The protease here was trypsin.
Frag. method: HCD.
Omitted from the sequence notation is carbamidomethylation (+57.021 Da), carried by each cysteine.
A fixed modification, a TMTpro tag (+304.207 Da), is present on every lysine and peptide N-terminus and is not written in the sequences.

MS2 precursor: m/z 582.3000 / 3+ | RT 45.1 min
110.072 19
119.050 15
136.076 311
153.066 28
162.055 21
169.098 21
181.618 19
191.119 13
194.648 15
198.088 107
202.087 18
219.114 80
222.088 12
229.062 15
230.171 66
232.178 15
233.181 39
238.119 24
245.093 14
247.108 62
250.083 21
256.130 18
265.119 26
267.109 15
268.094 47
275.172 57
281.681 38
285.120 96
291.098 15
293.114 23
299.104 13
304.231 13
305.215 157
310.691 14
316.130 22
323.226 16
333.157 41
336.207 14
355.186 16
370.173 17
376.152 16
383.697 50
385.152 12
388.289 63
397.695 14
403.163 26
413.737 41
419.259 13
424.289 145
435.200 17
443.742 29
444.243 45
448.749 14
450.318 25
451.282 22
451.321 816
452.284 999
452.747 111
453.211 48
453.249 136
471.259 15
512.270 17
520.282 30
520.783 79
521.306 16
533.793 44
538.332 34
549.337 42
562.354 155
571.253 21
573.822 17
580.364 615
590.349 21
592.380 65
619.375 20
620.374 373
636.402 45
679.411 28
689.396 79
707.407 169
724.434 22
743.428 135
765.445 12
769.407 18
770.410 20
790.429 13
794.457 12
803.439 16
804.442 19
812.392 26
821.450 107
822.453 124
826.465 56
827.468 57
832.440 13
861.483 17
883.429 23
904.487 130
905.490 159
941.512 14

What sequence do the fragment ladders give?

Converting the precursor at m/z 582.3000 (3+) to neutral mass gives 1743.878 Da.

From the C-terminus, the y series, with water plus one proton (19.018) as its origin:
y1 451.321: +432.303 = K(+304.21)
y2 580.364: +129.043 = E
y3 743.428: +163.064 = Y
From the last y ion up to MH+: 1001.46 = a gap (residues unknown)

b series, N-terminal end first, starting from the mass of a proton (1.007):
b1 452.284: +451.277 = F with the terminal +304.21
b2 549.337: +97.053 = P
b3 620.374: +71.037 = A
b4 707.407: +87.033 = S
b5 821.450: +114.043 = N

Given the precursor mass, the b ion at 821.450 and the y ion at 743.428 break bonds that are 181.01 apart: T(+79.97)

For the matched peptide, FPASNT(+79.97)YEK, the calculated mass is 1743.873 Da.

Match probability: 0.99
Annotated peaks: 136.08 = imm(Y) | 169.10 = internal PA | 238.12 = internal PAS-H2O | 256.13 = internal PAS | 265.12 = internal YE-CO | 281.68 = y2-H2O²⁺ | 293.11 = internal YE | 305.22 = tag ion | 370.17 = internal PASN | 413.74 = y4-H3PO4²⁺ | 424.29 = a1 | 451.32 = y1 | 452.28 = b1 | 549.34 = b2 | 562.35 = y2-H2O | 580.36 = y2 | 592.38 = a3 | 620.37 = b3 | 679.41 = a4 | 689.40 = b4-H2O | 707.41 = b4 | 743.43 = y3 | 803.44 = b5-H2O | 821.45 = b5 | 826.47 = y4-H3PO4 | 827.47 = y4-H3PO4+i | 904.49 = b6-H3PO4